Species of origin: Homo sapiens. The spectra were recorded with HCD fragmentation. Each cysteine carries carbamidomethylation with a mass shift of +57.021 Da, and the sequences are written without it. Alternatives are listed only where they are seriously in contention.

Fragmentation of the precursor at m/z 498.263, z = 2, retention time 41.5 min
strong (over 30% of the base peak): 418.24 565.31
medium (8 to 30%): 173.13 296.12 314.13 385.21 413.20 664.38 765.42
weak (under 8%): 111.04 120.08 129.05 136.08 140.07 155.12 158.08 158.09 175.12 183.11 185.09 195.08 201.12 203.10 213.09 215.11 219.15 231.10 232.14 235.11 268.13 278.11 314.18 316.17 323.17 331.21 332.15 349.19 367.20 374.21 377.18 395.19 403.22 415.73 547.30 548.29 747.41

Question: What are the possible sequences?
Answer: ETTVFSVGR
Confidence: 99%

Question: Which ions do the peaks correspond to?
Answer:
- immonium F, 120.08
- y1-NH3, 158.09
- int TV-CO, 173.13
- y1, 175.12
- int TV-H2O, 183.11
- int TV, 201.12
- a2, 203.10
- b2-H2O, 213.09
- y2-NH3, 215.11
- b2, 231.10
- y2, 232.14
- int FS, 235.11
- b3-H2O, 314.13
- y3-NH3, 314.18
- y3, 331.21
- b3, 332.15
- y7-H2O^2, 374.21
- b4-H2O, 413.20
- y4, 418.24
- y5-H2O, 547.30
- y5-NH3, 548.29
- y5, 565.31
- y6, 664.38
- y7-H2O, 747.41
- y7, 765.42

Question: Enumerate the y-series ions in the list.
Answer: y1, y2, y3, y4, y5, y6 and y7.

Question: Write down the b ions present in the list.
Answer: b2 and b3.

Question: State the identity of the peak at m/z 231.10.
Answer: For m/z 231.10, the assignment is b2: the first 2 residues (ET), charge 1+.